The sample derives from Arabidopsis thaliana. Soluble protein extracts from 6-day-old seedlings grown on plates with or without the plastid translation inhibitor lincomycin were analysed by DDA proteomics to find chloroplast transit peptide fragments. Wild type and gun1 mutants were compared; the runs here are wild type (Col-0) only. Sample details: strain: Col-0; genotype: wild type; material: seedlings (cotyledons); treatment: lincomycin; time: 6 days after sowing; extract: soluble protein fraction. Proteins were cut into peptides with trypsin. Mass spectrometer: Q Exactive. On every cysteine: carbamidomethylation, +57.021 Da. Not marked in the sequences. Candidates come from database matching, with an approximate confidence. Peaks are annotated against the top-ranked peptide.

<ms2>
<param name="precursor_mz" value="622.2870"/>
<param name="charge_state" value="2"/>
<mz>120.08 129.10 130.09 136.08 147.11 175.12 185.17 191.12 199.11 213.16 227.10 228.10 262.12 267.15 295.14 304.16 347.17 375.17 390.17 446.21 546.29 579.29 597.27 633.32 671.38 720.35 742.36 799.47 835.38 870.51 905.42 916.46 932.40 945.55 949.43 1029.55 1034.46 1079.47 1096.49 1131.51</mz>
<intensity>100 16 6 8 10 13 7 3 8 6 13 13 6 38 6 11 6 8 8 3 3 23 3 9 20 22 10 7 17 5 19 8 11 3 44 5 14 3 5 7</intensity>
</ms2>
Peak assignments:
y1: 175.12
y2: 304.16
y4: 546.29
y5: 633.32
y6: 720.35
y7: 835.38
y8: 949.43
y9: 1096.49
b2: 295.14
y8-NH3: 932.40
y9-NH3: 1079.47
a2: 267.15
int FN: 262.12
immonium F: 120.08
Leading candidate: FFNDSSLEER
Reliability: very high, 99%
Modifications: none
Elemental formula: C54H78N14O20
Theoretical neutral mass: 1242.5517 Da
Cleavages seen: 8 of 9
Measured neutral mass: 1242.559 Da
Order not fixed by the main ion series: L7-E8